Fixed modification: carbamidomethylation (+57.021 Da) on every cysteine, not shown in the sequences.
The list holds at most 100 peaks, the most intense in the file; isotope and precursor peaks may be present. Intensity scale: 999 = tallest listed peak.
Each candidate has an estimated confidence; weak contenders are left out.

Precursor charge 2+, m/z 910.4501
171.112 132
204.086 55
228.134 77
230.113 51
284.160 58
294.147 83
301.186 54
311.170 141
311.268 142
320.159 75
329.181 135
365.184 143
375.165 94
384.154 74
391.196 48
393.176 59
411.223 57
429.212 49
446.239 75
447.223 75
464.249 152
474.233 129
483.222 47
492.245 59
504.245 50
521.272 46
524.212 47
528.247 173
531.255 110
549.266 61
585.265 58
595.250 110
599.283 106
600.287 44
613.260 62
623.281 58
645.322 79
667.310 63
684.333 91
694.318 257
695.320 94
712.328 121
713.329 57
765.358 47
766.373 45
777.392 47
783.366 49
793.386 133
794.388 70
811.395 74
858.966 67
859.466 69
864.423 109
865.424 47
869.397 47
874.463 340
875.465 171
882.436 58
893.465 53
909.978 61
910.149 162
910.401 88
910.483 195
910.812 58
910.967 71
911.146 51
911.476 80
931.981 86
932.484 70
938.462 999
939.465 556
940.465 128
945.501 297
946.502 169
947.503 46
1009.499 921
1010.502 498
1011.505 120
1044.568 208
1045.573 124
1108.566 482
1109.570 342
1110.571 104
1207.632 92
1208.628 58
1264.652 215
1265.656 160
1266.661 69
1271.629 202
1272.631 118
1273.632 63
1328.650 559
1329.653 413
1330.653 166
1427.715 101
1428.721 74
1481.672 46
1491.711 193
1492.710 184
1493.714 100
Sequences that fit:
- VAGTYGYVAPELAYAM[+15.9949]K (0.99)
Share of listed intensity explained: 83% | Cleavages seen: 12 of 16 | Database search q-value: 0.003 | Order taken from the database: V1-A2, P10-L12, M16-K17
Interpreted peaks: y2 (294.147); y3 (365.184); y4 (528.247); y5 (599.283); y8 (938.462); y9 (1009.499); y10 (1108.566); y11 (1271.629); y12 (1328.650); y13 (1491.711); b2 (171.112); b3 (228.134); b4 (329.181); b5 (492.245); b6 (549.266); b7 (712.328); b8 (811.395); b9 (882.436); y8-CH4SO (874.463); y9-CH4SO (945.501); y10-CH4SO (1044.568); y11-CH4SO (1207.632); y12-CH4SO (1264.652); y13-CH4SO (1427.715); b4-H2O (311.170); b5-H2O (474.233); b6-H2O (531.255); b7-H2O (694.318); b8-H2O (793.386); b9-H2O (864.423); a4 (301.186); a5 (464.249); a6 (521.272); a7 (684.333); internal AGT (230.113); internal GYV (320.159); internal YGY (384.154); internal GYVA (391.196); internal AGTY (393.176); internal APEL (411.223); internal YGYV (483.222); internal PELAYA (645.322); y5 isotope (600.287); b7-H2O isotope (695.320); b7 isotope (713.329); b8-H2O isotope (794.388); b9-H2O isotope (865.424); y8-CH4SO isotope (875.465); y8 isotope (939.465); y8 2nd isotope (940.465); y9-CH4SO isotope (946.502); y9-CH4SO 2nd isotope (947.503); y9 isotope (1010.502); y9 2nd isotope (1011.505); y10-CH4SO isotope (1045.573); y10 isotope (1109.570); y10 2nd isotope (1110.571); y11-CH4SO isotope (1208.628); y12-CH4SO isotope (1265.656); y12-CH4SO 2nd isotope (1266.661); y11 isotope (1272.631); y11 2nd isotope (1273.632); y12 isotope (1329.653); y12 2nd isotope (1330.653); y13-CH4SO isotope (1428.721); y13 isotope (1492.710); y13 2nd isotope (1493.714)

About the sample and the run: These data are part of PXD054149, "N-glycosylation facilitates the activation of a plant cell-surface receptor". Origin (species): Arabidopsis thaliana. The study investigates how N-glycosylation of the plant receptor kinase MIK2 promotes recognition of SCOOP peptides and co-receptor BAK1 binding. MIK2-HA was immunopurified from transgenic Arabidopsis seedlings and its N-glycosylation sites were mapped by LC-MS/MS; a single run is provided. Sample conditions: material: seedlings, MIK2-HA gel band; genotype: 35S::MIK2-HA overexpression; time: 2 weeks; medium: 1/2 MS plates; extract: anti-HA immunoprecipitation, in-gel trypsin digest. Digestion: trypsin. Fragmentation: HCD; instrument: Orbitrap Fusion Lumos.